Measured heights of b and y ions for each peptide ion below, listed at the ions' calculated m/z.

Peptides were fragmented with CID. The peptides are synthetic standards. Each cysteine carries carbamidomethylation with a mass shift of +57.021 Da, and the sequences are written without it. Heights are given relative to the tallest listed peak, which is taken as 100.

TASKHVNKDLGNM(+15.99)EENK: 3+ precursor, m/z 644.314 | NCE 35
261.156 11 y2
388.219 4 b4
390.198 10 y3
419.174 1 y7++
433.746 17 b8++
475.716 21 y8++
491.259 24 b9++
519.241 11 y4
525.278 5 b5
533.229 5 y9++
547.801 46 b10++
576.312 18 b11++
597.277 8 y10++
624.346 48 b6
633.333 100 b12++
654.298 1 y11++
666.276 12 y5
703.833 5 y12++
706.851 13 b13++
738.389 4 b7
771.372 14 b14++
772.362 23 y13++
780.319 12 y6
836.410 44 y14++
837.341 62 y7
866.484 5 b8
879.926 49 y15++
892.915 22 b16++
915.444 6 y16++
950.425 15 y8
981.511 10 b9
1065.452 11 y9
1094.595 3 b10
1151.617 1 b11
1307.590 3 y11

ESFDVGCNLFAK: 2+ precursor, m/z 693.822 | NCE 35
217.082 2 b2
218.150 2 y2
365.218 10 y3
376.692 2 y6++
405.202 2 y7++
478.302 4 y4
479.177 6 b4
512.250 6 y9++
578.246 14 b5
592.345 11 y5
629.300 16 y11++
635.267 7 b6
752.376 10 y6
795.298 1 b7
809.397 100 y7
908.466 15 y8
909.341 5 b8
1022.425 4 b9
1023.493 13 y9
1169.493 4 b10
1170.561 4 y10
1240.530 7 b11
1257.593 2 y11

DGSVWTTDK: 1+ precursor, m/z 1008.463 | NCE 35
359.156 2 b4
363.187 8 y3
464.235 25 y4
545.235 10 b5
646.283 11 b6
650.314 42 y5
747.331 5 b7
749.383 10 y6
836.415 7 y7
862.358 11 b8
893.436 100 y8

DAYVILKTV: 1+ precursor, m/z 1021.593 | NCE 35
347.229 3 y3
350.135 17 b3
449.203 36 b4
460.313 6 y4
562.287 55 b5
573.397 10 y5
672.465 3 y6
675.371 52 b6
803.466 9 b7
835.529 1 y7
904.514 100 b8
906.566 8 y8

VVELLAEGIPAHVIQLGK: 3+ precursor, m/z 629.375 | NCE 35
199.144 7 b2
317.218 1 y3
328.187 4 b3
329.218 1 y6++
397.748 2 y7++
441.271 7 b4
481.793 46 y9++
538.335 12 y10++
554.355 13 b5
558.361 3 y5
566.846 28 y11++
615.348 8 b12++
657.429 1 y6
666.885 51 y13++
721.424 1 b14++
723.427 28 y14++
754.435 10 b7
779.969 21 y15++
794.488 2 y7
811.456 5 b8
844.491 100 y16++
870.506 2 b17++
894.025 6 y17++
924.540 10 b9
962.578 5 y9

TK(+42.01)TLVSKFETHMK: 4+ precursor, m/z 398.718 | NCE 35
147.113 5 y1
187.108 21 b3++
208.110 3 y3++
215.772 7 y5+++
243.650 3 b4++
258.634 37 y4++
267.501 2 b7+++
272.160 14 b2
278.153 8 y2
293.184 1 b5++
307.493 3 y7+++
316.524 2 b8+++
336.700 14 b6++
369.527 22 y9+++
373.208 13 b3
393.220 2 b10+++
415.212 6 y3
438.907 10 b11+++
440.904 22 y11+++
460.737 9 y7++
474.282 5 b8++
482.587 8 b12+++
486.292 20 b4
497.606 26 y12+++
504.253 80 y8++
516.260 7 y4
538.803 6 b9++
553.787 100 y9++
585.361 5 b5
589.327 1 b10++
610.329 8 y10++
645.302 4 y5
657.856 2 b11++
660.853 2 y11++
792.371 9 y6

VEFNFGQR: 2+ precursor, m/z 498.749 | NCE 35
175.119 3 y1
229.118 44 b2
303.178 3 y2
360.199 22 y3
376.187 10 b3
384.693 18 y6++
449.214 6 y7++
490.230 28 b4
507.267 13 y4
621.310 21 y5
637.298 8 b5
694.320 1 b6
768.379 100 y6
822.378 2 b7
897.421 4 y7

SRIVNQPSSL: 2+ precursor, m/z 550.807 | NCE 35
219.134 9 y2
244.140 5 b2
357.224 3 b3
398.227 4 b7++
403.219 89 y4
441.743 4 b8++
456.293 27 b4
485.259 23 b9++
531.277 15 y5
570.336 18 b5
645.320 19 y6
698.394 100 b6
744.389 2 y7
857.473 8 y8
882.479 17 b8
969.511 4 b9

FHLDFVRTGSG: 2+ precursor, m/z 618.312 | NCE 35
285.135 55 b2
380.195 3 b6++
398.219 26 b3
458.245 2 b7++
477.242 15 y5
508.769 3 b8++
513.246 11 b4
537.280 7 b9++
544.778 26 y10++
576.310 11 y6
580.796 13 b10++
660.314 7 b5
723.378 21 y7
759.382 9 b6
838.405 55 y8
915.484 5 b7
951.489 100 y9

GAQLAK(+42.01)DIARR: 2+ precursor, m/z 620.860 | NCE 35
175.119 5 y1
257.124 16 b3
331.220 2 y2
370.208 11 b4
400.741 5 y6++
402.257 3 y3
436.259 5 y7++
441.246 21 b5
455.753 8 b9++
492.801 12 y8++
515.341 100 y4
533.804 1 b10++
556.830 9 y9++
592.349 88 y10++
611.351 51 b6
630.368 6 y5
726.378 30 b7
800.474 4 y6
839.462 5 b8
871.511 6 y7
910.499 4 b9
984.595 2 y8
1066.600 41 b10

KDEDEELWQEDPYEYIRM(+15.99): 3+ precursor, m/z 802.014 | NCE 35
244.129 3 b2
244.603 2 b4++
299.655 3 y4++
322.154 13 y2
373.172 10 b3
430.188 2 b7++
435.238 15 y3
445.707 14 y6++
488.199 11 b4
494.234 50 y7++
523.227 15 b8++
551.747 19 y8++
587.257 8 b9++
598.302 36 y4
616.269 10 y9++
617.241 7 b5
651.778 11 b10++
680.298 25 y10++
709.291 45 b11++
727.344 63 y5
746.284 27 b6
757.818 49 b12++
773.338 100 y11++
829.880 2 y12++
839.349 8 b13++
859.368 34 b7
890.408 14 y6
903.871 27 b14++
958.922 6 y14++
985.402 21 b15++
987.460 48 y7
1041.944 34 b16++
1045.447 38 b8
1080.957 7 y16++
1102.487 16 y8
1119.995 89 b17++
1138.470 16 y17++
1173.506 10 b9
1231.530 13 y9
1302.548 7 b10
1359.589 3 y10
1417.575 18 b11

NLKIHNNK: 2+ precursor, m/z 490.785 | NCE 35
147.113 14 y1
228.134 25 b2
235.160 4 b4++
261.156 21 y2
303.690 7 b5++
313.174 7 y5++
356.229 21 b3
360.711 18 b6++
375.199 32 y3
377.222 61 y6++
417.733 32 b7++
433.764 54 y7++
469.313 71 b4
512.258 54 y4
606.372 39 b5
625.342 100 y5
720.415 29 b6
753.437 89 y6
834.458 21 b7

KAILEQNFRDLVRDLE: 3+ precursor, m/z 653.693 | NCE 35
313.223 1 b3
426.307 2 b4
508.280 1 y8++
555.350 2 b5
581.814 2 y9++
608.328 4 b10++
631.341 3 y5
638.836 2 y10++
702.865 7 y11++
714.404 1 b12++
744.425 4 y6
767.386 21 y12++
823.928 47 y13++
849.968 12 b14++
859.452 2 y7
880.471 67 y14++
906.510 36 b15++
915.989 100 y15++

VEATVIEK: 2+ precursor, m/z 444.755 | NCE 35
229.118 36 b2
276.155 1 y2
300.155 4 b3
389.239 3 y3
488.308 2 y4
589.356 10 y5
660.393 100 y6
789.435 11 y7